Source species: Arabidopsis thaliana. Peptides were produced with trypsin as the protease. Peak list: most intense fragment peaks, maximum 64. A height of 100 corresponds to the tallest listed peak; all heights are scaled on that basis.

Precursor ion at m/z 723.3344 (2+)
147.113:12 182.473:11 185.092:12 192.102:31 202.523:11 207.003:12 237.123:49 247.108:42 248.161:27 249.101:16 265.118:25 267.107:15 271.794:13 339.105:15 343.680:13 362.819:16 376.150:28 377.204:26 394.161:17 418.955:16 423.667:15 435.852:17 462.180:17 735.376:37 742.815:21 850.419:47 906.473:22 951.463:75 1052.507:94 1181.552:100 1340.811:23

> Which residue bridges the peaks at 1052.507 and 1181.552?
The difference is 129.045, which corresponds to glutamate (E), residue mass 129.043.

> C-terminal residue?
The residue is lysine (K).

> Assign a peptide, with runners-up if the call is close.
{"YTETTDGSTIETK": "99%"}

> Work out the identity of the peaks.
- y1, 147.113
- y2, 248.161
- y3, 377.204
- y8, 850.419
- y9, 951.463
- y10, 1052.507
- y11, 1181.552
- b2, 265.118
- b3, 394.161
- b2-H2O, 247.108
- b3-H2O, 376.150
- a2, 237.123

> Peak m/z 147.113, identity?
The annotation at m/z 147.113 is y1, which stands for the last residue (K), charge 1+.